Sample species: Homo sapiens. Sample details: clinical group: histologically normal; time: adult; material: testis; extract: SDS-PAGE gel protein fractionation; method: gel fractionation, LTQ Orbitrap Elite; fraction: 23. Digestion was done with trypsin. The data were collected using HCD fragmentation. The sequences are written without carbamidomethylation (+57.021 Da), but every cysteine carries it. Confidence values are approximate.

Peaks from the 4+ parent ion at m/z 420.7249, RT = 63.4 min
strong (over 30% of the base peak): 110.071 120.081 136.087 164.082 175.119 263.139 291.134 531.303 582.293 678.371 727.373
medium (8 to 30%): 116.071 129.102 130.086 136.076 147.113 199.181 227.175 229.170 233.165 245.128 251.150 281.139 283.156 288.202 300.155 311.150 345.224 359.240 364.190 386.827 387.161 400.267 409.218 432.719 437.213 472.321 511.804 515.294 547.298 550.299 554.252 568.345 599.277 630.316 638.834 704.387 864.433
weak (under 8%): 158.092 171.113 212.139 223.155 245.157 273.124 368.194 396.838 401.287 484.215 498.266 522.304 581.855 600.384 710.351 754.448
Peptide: [+42.0106]-TFIIGELHPDDRPK
Posterior probability: 0.99
Mods: acetylation on the N-terminus
Molecular formula: C76H118N20O23
Explained intensity: 51%
Protein's organism: Homo sapiens
Order not fixed by the main ion series: T1-F2, G5-L7, R12-P13
Peak identities:
Imm-H: 110.071
a(1): 116.071
Imm-F: 120.081
y(1)-H2O: 129.102
y(1)-NH3: 130.086
y(1): 147.113
IG internal: 171.113
II-CO internal: 199.181
LH-CO internal: 223.155
II internal: 227.175
LH internal: 251.150
a(2): 263.139
b(2)-H2O: 273.124
b(2): 291.134
IGE internal: 300.155
y(6)(2+): 364.190
DDR internal: 387.161
y(3): 400.267
y(7)(2+): 432.719
GELH internal: 437.213
PDDR internal: 484.215
y(4)-NH3: 498.266
y(4): 515.294
y(10)(2+): 582.293
y(5): 630.316
y(11)(2+): 638.834
y(6)-NH3: 710.351
y(6): 727.373
y(7): 864.433